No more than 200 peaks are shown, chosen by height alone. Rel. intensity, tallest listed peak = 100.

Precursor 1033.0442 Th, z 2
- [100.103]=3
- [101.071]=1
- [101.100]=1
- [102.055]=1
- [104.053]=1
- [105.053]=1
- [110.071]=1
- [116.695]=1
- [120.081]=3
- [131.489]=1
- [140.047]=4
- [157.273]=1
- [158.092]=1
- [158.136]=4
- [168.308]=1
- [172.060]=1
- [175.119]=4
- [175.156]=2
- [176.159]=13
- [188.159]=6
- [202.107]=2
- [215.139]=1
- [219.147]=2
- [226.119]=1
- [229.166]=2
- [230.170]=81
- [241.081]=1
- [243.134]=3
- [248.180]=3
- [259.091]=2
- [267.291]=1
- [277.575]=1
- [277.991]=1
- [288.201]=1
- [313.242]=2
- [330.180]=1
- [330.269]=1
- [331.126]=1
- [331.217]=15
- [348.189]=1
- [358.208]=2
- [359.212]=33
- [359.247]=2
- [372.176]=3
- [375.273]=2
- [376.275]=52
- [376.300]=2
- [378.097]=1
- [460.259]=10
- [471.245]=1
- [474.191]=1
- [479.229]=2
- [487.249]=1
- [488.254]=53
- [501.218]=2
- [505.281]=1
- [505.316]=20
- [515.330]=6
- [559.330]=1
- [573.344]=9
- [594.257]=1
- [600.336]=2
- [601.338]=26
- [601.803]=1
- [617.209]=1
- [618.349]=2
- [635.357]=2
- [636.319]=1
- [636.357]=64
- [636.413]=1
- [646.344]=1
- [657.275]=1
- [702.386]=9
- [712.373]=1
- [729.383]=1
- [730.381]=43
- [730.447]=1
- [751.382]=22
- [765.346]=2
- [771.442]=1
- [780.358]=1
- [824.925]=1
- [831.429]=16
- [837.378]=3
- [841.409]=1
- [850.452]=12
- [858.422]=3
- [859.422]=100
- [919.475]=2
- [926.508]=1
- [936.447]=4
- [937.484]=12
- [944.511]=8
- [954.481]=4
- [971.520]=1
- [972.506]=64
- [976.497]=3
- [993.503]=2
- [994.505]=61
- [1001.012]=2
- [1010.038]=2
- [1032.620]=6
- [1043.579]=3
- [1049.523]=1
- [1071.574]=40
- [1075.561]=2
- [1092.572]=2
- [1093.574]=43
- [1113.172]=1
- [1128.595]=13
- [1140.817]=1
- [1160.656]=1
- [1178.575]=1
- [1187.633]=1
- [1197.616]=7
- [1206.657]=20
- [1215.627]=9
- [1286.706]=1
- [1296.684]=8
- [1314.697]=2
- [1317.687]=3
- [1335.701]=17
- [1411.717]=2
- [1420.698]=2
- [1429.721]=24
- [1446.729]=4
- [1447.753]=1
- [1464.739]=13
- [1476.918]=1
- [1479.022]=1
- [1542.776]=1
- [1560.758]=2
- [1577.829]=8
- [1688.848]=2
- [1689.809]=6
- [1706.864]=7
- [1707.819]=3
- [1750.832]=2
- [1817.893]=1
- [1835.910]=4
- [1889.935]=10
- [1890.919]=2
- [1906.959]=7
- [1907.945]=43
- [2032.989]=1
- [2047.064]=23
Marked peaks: y1+ +K(tmt) 376.275; y2+ +E 505.316; y3+ +M 636.357; y4+ +D 751.382; y5+ +V 850.452; y6+ +S 937.484; y7+ +G 994.505; y8+ +V 1093.574; y9+ +I 1206.657; y10+ +E 1335.701; y11+ +E 1464.739; y12+ +L 1577.829; y13+ +E 1706.864; b1+ +(tmt)-E 359.212; b2+ +E 488.254; b3+ +L 601.338; b4+ +E 730.381; b5+ +E 859.422; b6+ +I 972.506; b7+ +V 1071.574; b8+ +G 1128.595; b9+ +S 1215.627; b10+ +V 1314.697; b11+ +D 1429.721; b12+ +M 1560.758; b13+ +E 1689.809; y1-NH3+ 359.247; y3-H2O+ 618.349; y6-H2O+ 919.475; y7-H2O+ 976.497; y8-H2O+ 1075.561; y10-H2O+ 1317.687; y11-H2O+ 1446.729; y13-H2O+ 1688.848; b4-H2O+ 712.373; b5-H2O+ 841.409; b9-H2O+ 1197.616; b10-H2O+ 1296.684; b11-H2O+ 1411.717; a1+ 331.217; a2+ 460.259; a3+ 573.344; a4+ 702.386; a5+ 831.429; a6+ 944.511; a7+ 1043.579; a9+ 1187.633; a10+ 1286.706; int. EL-CO 215.139; int. EE-H2O 241.081; int. EL 243.134; int. EE 259.091; int. ELE 372.176; int. EEIV 471.245; int. ELEE 501.218; Imm-E 102.055; Imm-M 104.053; cleaved tag 230.170
Best match: (tmt)-EELEEIVGSVDMEK(tmt)
Confidence in the match: 0.99
Runners-up: -
PTMs: a TMT 6/10/11-plex tag on the N-terminus and a TMT 6/10/11-plex tag on K14; Formula: C83[13C]8H151N17[15N]2O32S; Calculated mass: 2064.0702 Da; Error: +1.7 ppm; Precursor neutral mass: 2064.074 Da; Stretches of unproven order: none

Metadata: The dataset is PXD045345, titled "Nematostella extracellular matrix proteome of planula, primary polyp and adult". The sample analysed here came from Nematostella vectensis. Sample conditions: material: decellularized mesoglea (extracellular matrix). The enzyme used for digestion was trypsin. The spectra were recorded on Q Exactive.